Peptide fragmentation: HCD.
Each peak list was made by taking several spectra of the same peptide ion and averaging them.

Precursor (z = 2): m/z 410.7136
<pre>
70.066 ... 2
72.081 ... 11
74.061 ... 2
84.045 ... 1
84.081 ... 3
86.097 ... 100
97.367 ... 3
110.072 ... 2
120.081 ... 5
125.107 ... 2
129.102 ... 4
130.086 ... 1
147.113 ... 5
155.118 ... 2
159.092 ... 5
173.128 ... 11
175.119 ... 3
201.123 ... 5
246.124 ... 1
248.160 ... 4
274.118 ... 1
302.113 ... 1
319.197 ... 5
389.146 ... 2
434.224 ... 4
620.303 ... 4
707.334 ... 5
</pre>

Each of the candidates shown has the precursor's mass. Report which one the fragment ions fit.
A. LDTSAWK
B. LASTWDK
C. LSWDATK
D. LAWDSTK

C, sequence LSWDATK.

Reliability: 0.99
Peak annotations:
m/z 147.11: y1
m/z 248.16: y2
m/z 319.20: y3
m/z 434.22: y4
m/z 620.30: y5
m/z 707.33: y6
m/z 201.12: b2
m/z 129.10: y1-H2O
m/z 130.09: y1-NH3
m/z 173.13: a2
m/z 246.12: internal SW-CO
m/z 274.12: internal SW
m/z 302.11: internal WD
m/z 389.15: internal SWD
m/z 74.06: Imm-T
m/z 84.08: Imm-K-NH3
m/z 86.10: Imm-L/I
m/z 159.09: Imm-W